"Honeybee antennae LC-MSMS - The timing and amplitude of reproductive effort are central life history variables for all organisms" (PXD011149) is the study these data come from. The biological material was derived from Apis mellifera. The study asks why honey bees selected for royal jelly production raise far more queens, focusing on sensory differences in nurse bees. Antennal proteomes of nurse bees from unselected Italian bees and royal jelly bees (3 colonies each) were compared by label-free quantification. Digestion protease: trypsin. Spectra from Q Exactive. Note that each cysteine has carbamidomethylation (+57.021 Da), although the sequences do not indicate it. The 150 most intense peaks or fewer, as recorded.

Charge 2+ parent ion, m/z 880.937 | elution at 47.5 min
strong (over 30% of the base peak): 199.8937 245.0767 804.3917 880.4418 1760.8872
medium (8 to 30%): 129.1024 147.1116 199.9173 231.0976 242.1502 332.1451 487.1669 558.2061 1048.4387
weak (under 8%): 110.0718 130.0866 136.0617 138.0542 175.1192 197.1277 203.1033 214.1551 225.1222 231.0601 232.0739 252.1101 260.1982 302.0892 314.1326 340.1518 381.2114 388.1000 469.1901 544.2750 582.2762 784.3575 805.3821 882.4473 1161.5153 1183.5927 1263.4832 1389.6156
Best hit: TETVFHNKPYYSFK (very high)
Mods: none
Elemental formula: C84H117N19O23
Matched intensity: 27%
Bond coverage: 7 of 13
Protein match: Carboxylic ester hydrolase (LOC409173, A0A7M7R6Q8)
Residues: 36-49
Species: Apis mellifera
Measured neutral mass: 1759.859 Da
Order not shown by the fragments: T1-E2, V4-F5, H6-K8, P9-Y10, S12-F13
Explained peaks:
* 147.1116 = y1
* 381.2114 = y3
* 544.2750 = y4
* 804.3917 = y6
* 1183.5927 = y9
* 231.0976 = b2
* 332.1451 = b3
* 129.1024 = y1-H2O
* 130.0866 = y1-NH3
* 314.1326 = b3-H2O
* 203.1033 = a2
* 110.0718 = imm H